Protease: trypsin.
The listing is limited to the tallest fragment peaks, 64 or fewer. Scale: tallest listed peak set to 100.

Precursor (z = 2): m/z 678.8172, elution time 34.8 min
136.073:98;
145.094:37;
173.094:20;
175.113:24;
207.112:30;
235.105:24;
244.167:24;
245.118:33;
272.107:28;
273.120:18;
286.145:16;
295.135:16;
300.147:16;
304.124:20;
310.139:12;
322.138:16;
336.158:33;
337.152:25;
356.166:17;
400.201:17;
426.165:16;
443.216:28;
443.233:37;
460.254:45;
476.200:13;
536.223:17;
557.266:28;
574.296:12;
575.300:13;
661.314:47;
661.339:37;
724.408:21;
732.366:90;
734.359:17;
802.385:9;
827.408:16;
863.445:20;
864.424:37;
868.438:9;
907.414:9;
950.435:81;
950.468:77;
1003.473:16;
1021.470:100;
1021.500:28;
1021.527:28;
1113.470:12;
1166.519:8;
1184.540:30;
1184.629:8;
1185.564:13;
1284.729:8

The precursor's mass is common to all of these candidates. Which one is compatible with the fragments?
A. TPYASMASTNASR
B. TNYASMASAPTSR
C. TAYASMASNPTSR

C

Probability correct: 99%
Labelled peaks:
y4	460.25
y5	574.30
y6	661.31
y7	732.37
y9	950.44
y10	1021.47
y11	1184.54
b2	173.09
b3	336.16
y4-NH3	443.23
y5-NH3	557.27
y10-H2O	1003.47
y11-H2O	1166.52
a2	145.09
int. ASN	273.12